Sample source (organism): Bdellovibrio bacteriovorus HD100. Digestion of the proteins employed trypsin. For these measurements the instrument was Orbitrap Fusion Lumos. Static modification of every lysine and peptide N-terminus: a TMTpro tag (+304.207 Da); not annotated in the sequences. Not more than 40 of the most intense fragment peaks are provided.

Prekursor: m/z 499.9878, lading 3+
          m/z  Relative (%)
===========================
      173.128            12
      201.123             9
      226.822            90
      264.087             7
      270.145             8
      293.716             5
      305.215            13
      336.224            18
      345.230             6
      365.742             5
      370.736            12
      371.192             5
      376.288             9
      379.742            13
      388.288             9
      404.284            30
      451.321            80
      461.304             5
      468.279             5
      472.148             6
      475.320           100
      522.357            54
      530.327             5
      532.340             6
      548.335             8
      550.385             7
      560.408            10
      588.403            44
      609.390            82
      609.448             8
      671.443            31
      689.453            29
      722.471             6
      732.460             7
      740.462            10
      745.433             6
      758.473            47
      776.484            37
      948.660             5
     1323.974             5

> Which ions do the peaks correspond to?
451.321 -> y(1) +K; 522.357 -> y(2) +A; 609.390 -> y(3) +S; 722.471 -> y(4) +L; 404.284 -> b(1) +V; 475.320 -> b(2) +A; 588.403 -> b(3) +L; 689.453 -> b(4) +T; 776.484 -> b(5) +S; 671.443 -> b(4)-H2O; 758.473 -> b(5)-H2O; 376.288 -> a(1); 560.408 -> a(3); 173.128 -> int. SL-CO; 201.123 -> int. SL; 305.215 -> cleaved tag

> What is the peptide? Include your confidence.
VALTSLSAK (0.99)